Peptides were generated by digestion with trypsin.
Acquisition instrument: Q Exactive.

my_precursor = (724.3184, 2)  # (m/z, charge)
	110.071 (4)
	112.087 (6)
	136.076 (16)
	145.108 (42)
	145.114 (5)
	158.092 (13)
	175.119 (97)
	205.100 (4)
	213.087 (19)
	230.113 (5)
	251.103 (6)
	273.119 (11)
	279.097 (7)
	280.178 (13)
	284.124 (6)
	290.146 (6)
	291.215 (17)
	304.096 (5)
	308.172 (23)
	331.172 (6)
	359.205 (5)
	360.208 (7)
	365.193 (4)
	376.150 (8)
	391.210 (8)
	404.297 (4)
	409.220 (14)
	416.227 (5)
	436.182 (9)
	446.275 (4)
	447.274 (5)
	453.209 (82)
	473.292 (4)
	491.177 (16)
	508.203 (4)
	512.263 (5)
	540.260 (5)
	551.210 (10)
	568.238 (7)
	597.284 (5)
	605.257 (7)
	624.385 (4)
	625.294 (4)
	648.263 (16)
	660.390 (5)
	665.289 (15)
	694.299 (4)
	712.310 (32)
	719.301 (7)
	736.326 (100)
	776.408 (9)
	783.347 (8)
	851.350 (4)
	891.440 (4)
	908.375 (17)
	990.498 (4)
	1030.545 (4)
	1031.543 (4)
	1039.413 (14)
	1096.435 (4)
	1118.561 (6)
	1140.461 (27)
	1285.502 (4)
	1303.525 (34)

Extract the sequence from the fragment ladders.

The 2+ precursor ion, m/z 724.3184, has neutral mass 1446.622 Da.

With water plus a proton (19.018) as the starting point, the y ladder from the C-terminus reads:
y1 175.119: +156.101 = R
y2 290.146: +115.027 = D
y3 453.209: +163.063 = Y
y4 568.238: +115.029 = D
y5 665.289: +97.051 = P
y6 736.326: +71.037 = A
y7 851.350: +115.024 = D
y8 908.375: +57.025 = G
y9 1039.413: +131.038 = M
y10 1140.461: +101.048 = T
Taking the last y ion from MH+ leaves 307.17 = Y with the terminal +144.10

b ions read from the N-terminal end; the starting point is a proton (1.007):
b1 308.172: +307.165 = Y with the terminal +144.10
b2 409.220: +101.048 = T
b3 540.260: +131.040 = M
b4 597.284: +57.024 = G
b5 712.310: +115.026 = D
b6 783.347: +71.037 = A

With a calculated mass of 1446.621 Da, [+144.1021]-YTMGDAPDYDR is the matched peptide.

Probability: 0.99
Fragment matches: Imm-R-17 (112.087); Imm-Y (136.076); intact tag (145.108); y1-17 (158.092); y1 (175.119); internal PD (213.087); internal DY-28 (251.103); y2-17 (273.119); internal DY (279.097); a1 (280.178); internal DAP (284.124); y2 (290.146); internal MGD (304.096); b1 (308.172); internal PDY (376.150); b2-18 (391.210); b2 (409.220); y3-17 (436.182); y3 (453.209); internal PDYD (491.177); a3 (512.263); b3 (540.260); y4-17 (551.210); y4 (568.238); b4 (597.284); y5-17 (648.263); y5 (665.289); b5-18 (694.299); b5 (712.310); y6-17 (719.301); y6 (736.326); b6 (783.347); y7 (851.350); y8 (908.375); y9 (1039.413); y10 (1140.461)